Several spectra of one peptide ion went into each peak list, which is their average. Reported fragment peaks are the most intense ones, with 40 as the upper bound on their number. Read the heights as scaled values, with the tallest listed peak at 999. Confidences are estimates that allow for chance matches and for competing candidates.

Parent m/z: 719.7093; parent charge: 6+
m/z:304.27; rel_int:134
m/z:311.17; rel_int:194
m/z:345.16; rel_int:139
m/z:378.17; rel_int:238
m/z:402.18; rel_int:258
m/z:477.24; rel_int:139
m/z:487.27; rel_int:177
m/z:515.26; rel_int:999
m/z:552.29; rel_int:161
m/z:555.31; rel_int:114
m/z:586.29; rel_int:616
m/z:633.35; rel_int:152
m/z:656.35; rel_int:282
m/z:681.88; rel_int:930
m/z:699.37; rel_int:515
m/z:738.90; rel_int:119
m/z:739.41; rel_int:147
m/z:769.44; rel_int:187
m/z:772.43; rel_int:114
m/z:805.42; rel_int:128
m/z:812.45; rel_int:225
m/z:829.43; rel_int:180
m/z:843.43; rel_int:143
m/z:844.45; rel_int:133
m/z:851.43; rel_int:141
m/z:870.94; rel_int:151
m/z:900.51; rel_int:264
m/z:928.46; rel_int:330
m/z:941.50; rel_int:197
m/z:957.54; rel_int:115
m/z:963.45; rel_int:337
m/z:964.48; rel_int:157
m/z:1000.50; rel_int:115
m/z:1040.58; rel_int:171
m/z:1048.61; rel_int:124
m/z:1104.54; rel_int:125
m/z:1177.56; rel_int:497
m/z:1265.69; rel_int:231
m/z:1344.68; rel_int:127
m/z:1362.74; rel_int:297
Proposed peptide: LTVEDLTGGNFTITN(deam)GGVFGSLMSTPIINPPQSAILGMHAIK
Est. probability: 60%
Peak labels: 656.35 [y6], 769.44 [y7], 1040.58 [y10], 1265.69 [y12], 633.35 [y12++], 1362.74 [y13], 681.88 [y13++], 738.90 [y14++], 900.51 [y17++], 829.43 [b8], 1000.50 [b10], 1344.68 [b13-NH3], 739.41 [y14++ iso1]

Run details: The sample under study is from Escherichia coli. Fragmented using HCD.